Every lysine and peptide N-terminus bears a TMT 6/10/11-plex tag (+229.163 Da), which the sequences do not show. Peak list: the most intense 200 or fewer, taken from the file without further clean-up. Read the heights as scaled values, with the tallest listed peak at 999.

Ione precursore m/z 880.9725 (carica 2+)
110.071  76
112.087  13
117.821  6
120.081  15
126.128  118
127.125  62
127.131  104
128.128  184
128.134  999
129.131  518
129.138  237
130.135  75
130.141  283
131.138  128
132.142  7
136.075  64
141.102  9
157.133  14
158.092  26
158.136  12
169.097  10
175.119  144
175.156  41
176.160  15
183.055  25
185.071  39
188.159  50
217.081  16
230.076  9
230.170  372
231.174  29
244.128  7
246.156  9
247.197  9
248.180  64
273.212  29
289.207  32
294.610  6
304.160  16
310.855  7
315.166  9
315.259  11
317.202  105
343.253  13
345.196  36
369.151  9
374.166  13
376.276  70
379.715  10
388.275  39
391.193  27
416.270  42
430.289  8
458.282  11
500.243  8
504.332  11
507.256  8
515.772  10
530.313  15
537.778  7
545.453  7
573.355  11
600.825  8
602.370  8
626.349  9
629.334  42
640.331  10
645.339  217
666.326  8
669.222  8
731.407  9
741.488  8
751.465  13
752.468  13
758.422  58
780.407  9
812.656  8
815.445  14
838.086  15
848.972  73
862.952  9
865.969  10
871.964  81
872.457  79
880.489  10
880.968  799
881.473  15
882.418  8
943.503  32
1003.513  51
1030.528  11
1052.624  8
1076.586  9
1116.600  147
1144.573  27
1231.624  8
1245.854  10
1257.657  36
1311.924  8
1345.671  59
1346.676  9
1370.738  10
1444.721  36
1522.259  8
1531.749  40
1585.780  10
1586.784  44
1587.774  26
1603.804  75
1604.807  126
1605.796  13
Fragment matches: 175.119 -> y1, 304.160 -> y2, 391.193 -> y3, 731.407 -> y6, 1003.513 -> y9, 1116.600 -> y10, 1231.624 -> y11, 1345.671 -> y12, 317.202 -> b1, 416.270 -> b2, 530.313 -> b3, 645.339 -> b4, 758.422 -> b5, 815.445 -> b6, 943.503 -> b7, 1030.528 -> b8, 1144.573 -> b9, 1257.657 -> b10, 1370.738 -> b11, 158.092 -> y1-NH3, 374.166 -> y3-NH3, 289.207 -> a1, 388.275 -> a2, 871.964 -> parent-H2O++, 880.968 -> parent++, 217.081 -> SE internal, 230.076 -> ND internal, 315.166 -> SNL internal, 112.087 -> R-NH3 immonium, 230.170 -> whole tag, 126.128 -> reporter ion, 127.125 -> reporter ion, 127.131 -> reporter ion, 128.128 -> reporter ion, 128.134 -> reporter ion, 129.131 -> reporter ion, 129.138 -> reporter ion, 130.135 -> reporter ion, 130.141 -> reporter ion, 131.138 -> reporter ion, 132.142 -> reporter ion iso1, 231.174 -> whole tag iso1, 881.473 -> parent++ iso1, 1346.676 -> y12 iso1
Proposed peptide: SVNDIGQSNLISER 0.99
Modified residues: only the fixed ones
Chemical formula: C70[13C]4H126N21[15N]O27
Theoretical neutral mass: 1759.9267 Da
Protein: K Homology domain-containing protein (PF3D7_1359600, A0A5K1K8U0)
Observed mass: 1759.930 Da
Cleavage: one end was not made by the enzyme

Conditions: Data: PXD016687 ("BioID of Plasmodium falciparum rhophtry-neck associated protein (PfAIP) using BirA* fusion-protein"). The sample originates from Plasmodium falciparum. Sample conditions: material: schizont-infected erythrocytes; genotype: PfAIP-2xFKBP-GFP with mCherry-FRB-BirA* ligase; extract: streptavidin enrichment of biotinylated proteins; method: TMT labelling, nanoLC-MS/MS Q Exactive Plus, positive DDA; mixed samples: rapalog-treated and untreated. Protein digestion was performed with trypsin.